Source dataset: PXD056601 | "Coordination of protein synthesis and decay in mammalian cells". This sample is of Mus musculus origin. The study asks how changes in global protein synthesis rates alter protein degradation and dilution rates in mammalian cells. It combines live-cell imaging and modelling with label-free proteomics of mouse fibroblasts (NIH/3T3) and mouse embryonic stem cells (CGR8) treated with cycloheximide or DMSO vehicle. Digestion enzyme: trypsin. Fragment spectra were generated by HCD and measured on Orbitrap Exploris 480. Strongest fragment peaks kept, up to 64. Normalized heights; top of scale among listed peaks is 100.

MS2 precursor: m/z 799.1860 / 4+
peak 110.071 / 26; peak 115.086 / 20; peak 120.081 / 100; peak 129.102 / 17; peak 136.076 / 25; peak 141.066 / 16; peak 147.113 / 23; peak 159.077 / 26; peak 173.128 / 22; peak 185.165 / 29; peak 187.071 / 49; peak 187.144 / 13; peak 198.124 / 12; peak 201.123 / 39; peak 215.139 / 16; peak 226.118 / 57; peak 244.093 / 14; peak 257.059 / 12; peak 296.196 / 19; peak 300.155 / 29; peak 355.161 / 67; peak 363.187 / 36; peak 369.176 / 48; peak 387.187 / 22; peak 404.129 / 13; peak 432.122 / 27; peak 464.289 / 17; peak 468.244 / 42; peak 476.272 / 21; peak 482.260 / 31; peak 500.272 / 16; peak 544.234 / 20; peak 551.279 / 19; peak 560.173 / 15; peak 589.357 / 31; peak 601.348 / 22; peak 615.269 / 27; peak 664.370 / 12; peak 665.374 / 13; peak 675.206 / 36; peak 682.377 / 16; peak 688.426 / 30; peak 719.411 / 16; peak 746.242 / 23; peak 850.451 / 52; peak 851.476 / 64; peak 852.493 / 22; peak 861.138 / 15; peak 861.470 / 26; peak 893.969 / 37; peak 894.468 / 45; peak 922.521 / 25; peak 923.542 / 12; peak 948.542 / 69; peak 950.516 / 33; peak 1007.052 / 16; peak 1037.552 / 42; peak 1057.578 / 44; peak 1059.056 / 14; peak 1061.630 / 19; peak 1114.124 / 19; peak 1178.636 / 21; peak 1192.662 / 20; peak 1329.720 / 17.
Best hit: GELSIIPQEITLLSPC(+57.02)LHMLPHLHFGLK
Reliability: confident, 99%
Alternatives: none
Mods: carbamidomethylation on C16 | Formula: C147H237N37O38S2 | Monoisotopic mass: 3192.7192 Da | Precursor mass error: -1.3 ppm | From protein: Lysine--tRNA ligase (Kars1, Q99MN1) | Residues: 192-219 | Precursor neutral mass: 3192.715 Da
Fragment assignments: [(147.113, "y1"), (464.289, "y4"), (601.348, "y5"), (201.123, "y5^3"), (851.476, "y7"), (948.542, "y8"), (1061.630, "y9"), (1192.662, "y10"), (1329.720, "y11"), (665.374, "y11^2"), (850.451, "y14^2"), (893.969, "y15^2"), (950.516, "y16^2"), (1007.052, "y17^2"), (1057.578, "y18^2"), (1114.124, "y19^2"), (1178.636, "y20^2"), (861.138, "y22^3"), (187.071, "b2"), (300.155, "b3"), (387.187, "b4"), (500.272, "b5"), (129.102, "y1-H2O"), (369.176, "b4-H2O"), (482.260, "b5-H2O"), (159.077, "a2"), (187.144, "internal-IT-CO"), (198.124, "internal-PQ-CO"), (215.139, "internal-IT"), (226.118, "internal-PQ"), (355.161, "internal-PQE"), (468.244, "internal-IPQE"), (682.377, "internal-PQEITL"), (110.071, "imm. H"), (120.081, "imm. F"), (861.470, "y22^3 M+1"), (894.468, "y15^2 M+1")]